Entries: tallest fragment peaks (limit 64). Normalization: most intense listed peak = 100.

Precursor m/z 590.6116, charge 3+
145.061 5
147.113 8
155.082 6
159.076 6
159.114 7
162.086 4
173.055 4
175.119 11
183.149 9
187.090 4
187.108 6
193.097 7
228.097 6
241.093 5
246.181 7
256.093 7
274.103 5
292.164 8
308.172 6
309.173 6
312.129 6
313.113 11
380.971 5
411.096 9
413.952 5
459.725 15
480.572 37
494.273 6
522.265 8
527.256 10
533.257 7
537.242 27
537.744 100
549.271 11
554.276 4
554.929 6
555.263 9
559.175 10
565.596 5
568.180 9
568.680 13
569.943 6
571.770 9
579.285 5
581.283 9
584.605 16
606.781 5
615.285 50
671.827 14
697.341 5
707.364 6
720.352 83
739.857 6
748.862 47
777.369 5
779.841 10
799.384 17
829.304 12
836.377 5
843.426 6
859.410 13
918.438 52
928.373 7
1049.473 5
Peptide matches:
1. GDTGPISSHPNSAGGYPR (prob. 99%)
PTMs: none | Formula: C74H112N24O27 | Calculated monoisotopic mass: 1768.8129 Da | Precursor mass error: +0.1 ppm | Intensity explained: 48% | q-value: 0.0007 | Order not shown by the fragments: G1-D2, S8-H9, P10-A13, G14-P17
Explained peaks: 145.061 a2, 155.082 GP internal, 159.076 TG internal, 173.055 b2, 175.119 y1, 256.093 b3-18, 274.103 b3, 312.129 SSH internal, 313.113 b4-18, 459.725 y9^2, 522.265 PISSH internal, 533.257 y16^3, 549.271 y5, 571.770 y11^2, 584.605 precursor-18^3, 615.285 y12^2, 671.827 y13^2, 720.352 y14^2, 739.857 y15-18^2, 748.862 y15^2, 799.384 y16^2, 918.438 y9

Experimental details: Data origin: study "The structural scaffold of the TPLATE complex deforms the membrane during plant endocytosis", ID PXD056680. Species sampled: Arabidopsis thaliana. The peptides result from digestion with trypsin.